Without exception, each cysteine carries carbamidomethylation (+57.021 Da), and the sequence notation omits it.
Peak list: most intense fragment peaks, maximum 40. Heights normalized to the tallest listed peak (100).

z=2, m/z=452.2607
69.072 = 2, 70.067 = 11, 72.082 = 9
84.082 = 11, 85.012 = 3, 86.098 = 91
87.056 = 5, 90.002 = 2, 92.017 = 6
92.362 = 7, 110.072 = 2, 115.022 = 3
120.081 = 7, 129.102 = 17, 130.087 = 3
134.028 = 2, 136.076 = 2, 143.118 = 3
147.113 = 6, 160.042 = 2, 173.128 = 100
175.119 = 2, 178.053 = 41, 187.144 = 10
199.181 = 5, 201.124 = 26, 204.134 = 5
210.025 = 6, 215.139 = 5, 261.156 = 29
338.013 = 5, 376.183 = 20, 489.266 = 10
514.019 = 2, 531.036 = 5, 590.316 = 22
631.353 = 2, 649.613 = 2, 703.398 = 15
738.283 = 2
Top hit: SLITIDGGK (confident, 99%)
PTMs: none
Chemical formula: C39H70N10O14
Precursor error: -0.5 ppm
Intensity explained: 73%
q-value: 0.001
Neutral mass: 902.507 Da
Order taken from the database: S1-L2
Fragment ions:
y1 147.113
y2 204.134
y3 261.156
y4 376.183
y5 489.266
y6 590.316
y7 703.398
b2 201.124
y1-H2O 129.102
y1-NH3 130.087
a2 173.128
internal IT-CO 187.144
internal IT 215.139
imm(K-NH3) 84.082
imm(L/I) 86.098

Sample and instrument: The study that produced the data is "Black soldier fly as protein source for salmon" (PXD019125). This one is from Salmo salar. Experimental condition: material: skin mucus; time: 7 weeks of feeding. Enzyme used for proteolysis: trypsin. Measured on Q Exactive (HCD).